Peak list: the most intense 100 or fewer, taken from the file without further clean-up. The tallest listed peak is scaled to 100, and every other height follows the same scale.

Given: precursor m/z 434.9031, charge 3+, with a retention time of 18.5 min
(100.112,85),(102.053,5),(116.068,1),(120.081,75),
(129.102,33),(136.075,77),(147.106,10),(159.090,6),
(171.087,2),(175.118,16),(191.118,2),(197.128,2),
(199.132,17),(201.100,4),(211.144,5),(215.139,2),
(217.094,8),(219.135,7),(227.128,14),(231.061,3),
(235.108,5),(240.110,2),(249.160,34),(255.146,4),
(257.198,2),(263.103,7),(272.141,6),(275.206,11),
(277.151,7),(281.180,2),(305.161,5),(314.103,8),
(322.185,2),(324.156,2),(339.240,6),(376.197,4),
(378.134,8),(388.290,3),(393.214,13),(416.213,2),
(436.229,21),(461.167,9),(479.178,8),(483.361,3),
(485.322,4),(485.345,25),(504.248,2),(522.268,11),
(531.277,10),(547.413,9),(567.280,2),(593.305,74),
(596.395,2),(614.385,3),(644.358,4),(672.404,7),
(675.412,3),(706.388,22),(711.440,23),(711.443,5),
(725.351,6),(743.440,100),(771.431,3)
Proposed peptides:
- FDDTIPEPIKK [very strong]
Modifications: none; Elemental formula: C60H95N13O19; Backbone bonds with an ion: 8 of 10; Observed mass: 1301.687 Da
Fragment matches:
275.206 → y2+ +KK
388.290 → y3+ +I
485.345 → y4+ +P
614.385 → y5+ +E
711.440 → y6+ +P
263.103 → b2+ +FD
378.134 → b3+ +D
479.178 → b4+ +T
129.102 → y1-H2O+
257.198 → y2-H2O+
461.167 → b4-H2O+
235.108 → a2+
324.156 → PEP internal
339.240 → PIK internal
120.081 → immonium F

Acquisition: Peptides were produced with trypsin as the protease.